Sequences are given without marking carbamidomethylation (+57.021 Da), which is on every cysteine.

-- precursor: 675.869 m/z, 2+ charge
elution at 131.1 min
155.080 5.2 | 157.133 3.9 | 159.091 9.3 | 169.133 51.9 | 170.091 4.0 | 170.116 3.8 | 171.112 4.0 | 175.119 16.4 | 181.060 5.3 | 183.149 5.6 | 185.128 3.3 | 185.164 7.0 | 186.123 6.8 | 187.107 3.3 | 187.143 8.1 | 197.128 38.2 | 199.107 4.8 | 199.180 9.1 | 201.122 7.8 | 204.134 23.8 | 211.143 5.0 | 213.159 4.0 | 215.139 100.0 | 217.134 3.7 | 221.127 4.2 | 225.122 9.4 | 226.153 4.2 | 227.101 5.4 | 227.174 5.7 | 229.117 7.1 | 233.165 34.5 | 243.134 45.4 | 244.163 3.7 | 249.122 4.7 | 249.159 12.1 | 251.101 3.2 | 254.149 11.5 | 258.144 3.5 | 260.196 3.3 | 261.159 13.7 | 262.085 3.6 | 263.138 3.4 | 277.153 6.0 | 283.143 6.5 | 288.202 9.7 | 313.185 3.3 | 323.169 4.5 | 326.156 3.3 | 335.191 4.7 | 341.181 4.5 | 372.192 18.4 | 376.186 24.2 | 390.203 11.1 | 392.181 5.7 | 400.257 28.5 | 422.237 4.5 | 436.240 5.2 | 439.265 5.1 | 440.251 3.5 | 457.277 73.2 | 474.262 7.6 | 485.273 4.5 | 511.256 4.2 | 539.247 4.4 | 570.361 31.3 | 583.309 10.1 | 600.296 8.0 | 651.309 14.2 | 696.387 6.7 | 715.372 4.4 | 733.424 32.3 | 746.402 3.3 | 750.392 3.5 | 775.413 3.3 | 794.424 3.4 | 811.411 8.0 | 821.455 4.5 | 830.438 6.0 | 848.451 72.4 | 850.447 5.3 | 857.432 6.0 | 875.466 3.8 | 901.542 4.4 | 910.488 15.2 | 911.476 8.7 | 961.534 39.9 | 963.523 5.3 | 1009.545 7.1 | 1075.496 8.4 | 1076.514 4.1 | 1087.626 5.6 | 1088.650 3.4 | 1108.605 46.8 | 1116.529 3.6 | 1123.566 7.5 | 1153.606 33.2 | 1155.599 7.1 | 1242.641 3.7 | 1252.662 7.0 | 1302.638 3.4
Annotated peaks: {"204.134": "y2+ +GK", "400.257": "y4+ +PV", "457.277": "y5+ +G", "570.361": "y6+ +I", "733.424": "y7+ +Y", "848.451": "y8+ +D", "961.534": "y9+ +L", "1108.605": "y10+ +F", "243.134": "b2+ +EI", "390.203": "b3+ +F", "186.123": "y2-H2O+", "187.107": "y2-NH3+", "440.251": "y5-NH3+", "830.438": "y8-H2O+", "225.122": "b2-H2O+", "372.192": "b3-H2O+", "485.273": "b4-H2O+", "600.296": "b5-H2O+", "215.139": "a2+", "155.080": "internal GP", "169.133": "internal PV-CO", "171.112": "internal IG", "197.128": "internal PV", "201.122": "internal LD-CO", "229.117": "internal LD", "233.165": "internal IF-CO", "249.159": "internal YI-CO", "254.149": "internal GPV", "261.159": "internal IF", "277.153": "internal YI", "376.186": "internal FLD", "392.181": "internal LDY", "539.247": "internal FLDY"}
Matches: {"EIFLDYIGPVGK": "99%"}
Mods: none
Formula: C65H99N13O18
Bond coverage: 8 of 11
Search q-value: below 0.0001
Source protein: Uncharacterized protein aq_1824 (aq_1824, O67685)
Location: 288-299
Order not shown by the fragments: E1-I2, P9-V10, G11-K12

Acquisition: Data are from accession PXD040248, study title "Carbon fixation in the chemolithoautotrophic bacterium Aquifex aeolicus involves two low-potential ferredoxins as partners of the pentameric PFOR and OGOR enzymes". Sample organism: Aquifex aeolicus. Conditions of this sample: strain: VF5; material: cells; medium: SME mineral medium with thiosulfate under H2/CO2; time: late exponential phase; extract: total protein extract (5% SDS), S-Trap digestion. Peptides were generated by digestion with trypsin. Recorded with HCD fragmentation (instrument: Q Exactive).